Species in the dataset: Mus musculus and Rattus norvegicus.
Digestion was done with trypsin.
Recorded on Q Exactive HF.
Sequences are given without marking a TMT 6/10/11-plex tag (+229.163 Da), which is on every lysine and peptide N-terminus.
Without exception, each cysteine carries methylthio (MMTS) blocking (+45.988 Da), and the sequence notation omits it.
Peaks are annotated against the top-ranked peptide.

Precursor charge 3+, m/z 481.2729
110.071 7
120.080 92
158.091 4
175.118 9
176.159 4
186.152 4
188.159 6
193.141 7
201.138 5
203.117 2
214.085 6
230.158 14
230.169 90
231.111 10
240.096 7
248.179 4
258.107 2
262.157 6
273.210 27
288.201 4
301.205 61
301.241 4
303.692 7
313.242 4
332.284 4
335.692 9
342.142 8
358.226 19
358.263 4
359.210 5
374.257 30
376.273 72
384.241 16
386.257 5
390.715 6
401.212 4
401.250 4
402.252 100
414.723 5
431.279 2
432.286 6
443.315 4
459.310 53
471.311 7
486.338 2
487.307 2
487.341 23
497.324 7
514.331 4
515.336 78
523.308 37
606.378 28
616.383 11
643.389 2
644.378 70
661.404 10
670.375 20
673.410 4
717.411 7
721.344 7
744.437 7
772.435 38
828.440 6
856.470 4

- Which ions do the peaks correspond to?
  120.080 (imm. F) | 230.158 (y2-CH4SO^2+) | 230.169 (whole tag) | 240.096 (internal EQ-H2O) | 258.107 (internal EQ) | 262.157 (y2^2+) | 273.210 (a1) | 301.205 (b1) | 303.692 (y3-CH4SO^2+) | 335.692 (y3^2+) | 358.263 (y1-H2O) | 374.257 (a2) | 376.273 (y1) | 384.241 (b2-H2O) | 402.252 (b2) | 459.310 (y2-CH4SO) | 487.341 (a3) | 497.324 (b3-H2O) | 515.336 (b3) | 523.308 (y2) | 606.378 (y3-CH4SO) | 616.383 (a4) | 644.378 (b4) | 670.375 (y3) | 744.437 (a5) | 772.435 (b5)

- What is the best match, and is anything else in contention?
  ATIEQFM(ox)K
Match probability: 0.99